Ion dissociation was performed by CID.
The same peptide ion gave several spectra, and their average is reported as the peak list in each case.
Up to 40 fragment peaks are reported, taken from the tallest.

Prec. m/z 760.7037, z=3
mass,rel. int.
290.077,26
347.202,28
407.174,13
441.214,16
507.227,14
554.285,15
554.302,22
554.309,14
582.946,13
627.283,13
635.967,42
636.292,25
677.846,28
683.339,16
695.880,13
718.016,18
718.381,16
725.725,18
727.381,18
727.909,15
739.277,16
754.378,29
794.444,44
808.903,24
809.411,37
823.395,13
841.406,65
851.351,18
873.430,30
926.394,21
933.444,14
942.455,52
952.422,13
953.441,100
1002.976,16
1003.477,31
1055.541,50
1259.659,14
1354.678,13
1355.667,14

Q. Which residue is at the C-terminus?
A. R (arginine).

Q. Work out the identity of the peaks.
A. 290.077: internal C[Carbamidomethyl]E; 407.174: internal FVC[Carbamidomethyl]; 441.214: y3; 554.302: y4; 677.846: y12^2; 683.339: y5; 718.016: y18^3; 718.381: y13-H2O^2; 727.381: y13^2; 754.378: y6; 808.903: y14^2; 809.411: y14^2 isotope; 823.395: y7-H2O; 841.406: y7; 873.430: y15^2; 926.394: b8; 942.455: y8; 953.441: y16^2; 1002.976: y17^2; 1003.477: y17^2 isotope; 1055.541: y9; 1354.678: y12; 1355.667: y12 isotope

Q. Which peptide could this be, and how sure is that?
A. GAFVC[Carbamidomethyl]EYVGEILTSAELHER
Probability: 99%
Could also be: none found